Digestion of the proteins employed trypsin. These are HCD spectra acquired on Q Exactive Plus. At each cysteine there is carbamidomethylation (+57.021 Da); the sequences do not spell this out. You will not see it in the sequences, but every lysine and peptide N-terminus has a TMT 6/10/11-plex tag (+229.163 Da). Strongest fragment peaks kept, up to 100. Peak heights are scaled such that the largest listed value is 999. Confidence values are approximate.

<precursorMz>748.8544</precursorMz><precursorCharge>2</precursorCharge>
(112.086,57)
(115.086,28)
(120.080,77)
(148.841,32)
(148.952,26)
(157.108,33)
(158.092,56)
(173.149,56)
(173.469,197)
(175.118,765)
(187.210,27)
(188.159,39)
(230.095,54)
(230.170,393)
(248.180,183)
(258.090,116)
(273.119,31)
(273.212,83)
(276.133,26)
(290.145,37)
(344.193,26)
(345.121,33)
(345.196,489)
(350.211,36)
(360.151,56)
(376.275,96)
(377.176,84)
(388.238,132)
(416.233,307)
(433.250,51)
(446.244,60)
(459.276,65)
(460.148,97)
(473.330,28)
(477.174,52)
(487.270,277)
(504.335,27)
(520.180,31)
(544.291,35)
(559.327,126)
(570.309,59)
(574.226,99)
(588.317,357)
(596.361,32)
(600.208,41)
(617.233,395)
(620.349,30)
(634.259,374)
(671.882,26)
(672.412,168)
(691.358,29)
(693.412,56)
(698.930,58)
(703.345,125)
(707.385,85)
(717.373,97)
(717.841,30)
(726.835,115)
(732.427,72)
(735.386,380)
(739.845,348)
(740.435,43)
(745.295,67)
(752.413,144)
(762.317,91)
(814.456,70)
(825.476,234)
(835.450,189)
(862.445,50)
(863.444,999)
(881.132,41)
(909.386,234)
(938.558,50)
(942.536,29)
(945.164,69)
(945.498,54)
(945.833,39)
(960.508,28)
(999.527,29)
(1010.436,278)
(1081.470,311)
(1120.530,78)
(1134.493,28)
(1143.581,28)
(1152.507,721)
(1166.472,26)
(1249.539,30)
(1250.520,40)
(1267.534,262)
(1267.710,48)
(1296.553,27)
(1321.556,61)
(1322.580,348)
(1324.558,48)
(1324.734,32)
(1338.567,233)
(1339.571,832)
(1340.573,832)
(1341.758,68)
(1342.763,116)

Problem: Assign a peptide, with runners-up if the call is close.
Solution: DAATFQPCSDR, very strong, 99%

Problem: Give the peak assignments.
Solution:
- b6, 863.444
- y1, 175.118
- y10, 1152.507
- b1, 345.196
- y5-17, 617.233
- whole tag, 230.170
- b5, 735.386
- y5, 634.259
- b4, 588.317
- precursor-18^2+, 739.845
- b10, 1322.580
- y9, 1081.470
- b2, 416.233
- y8, 1010.436
- b3, 487.270
- y7, 909.386
- a6, 835.450
- a2, 388.238
- int(PC), 258.090
- b5-18, 717.373
- int(PCSD), 460.148
- y6, 762.317
- y3, 377.176
- b8, 1120.530
- F immonium, 120.080
- y6-17, 745.295
- a3, 459.276
- b4-18, 570.309
- R-17 immonium, 112.086
- y3-17, 360.151
- y1-17, 158.092
- int(PC-28), 230.095
- y2, 290.145
- int(PCS), 345.121
- y1-18, 157.108
- y4-17, 520.180
- y2-17, 273.119
- y10-18, 1134.493
- int(FQ), 276.133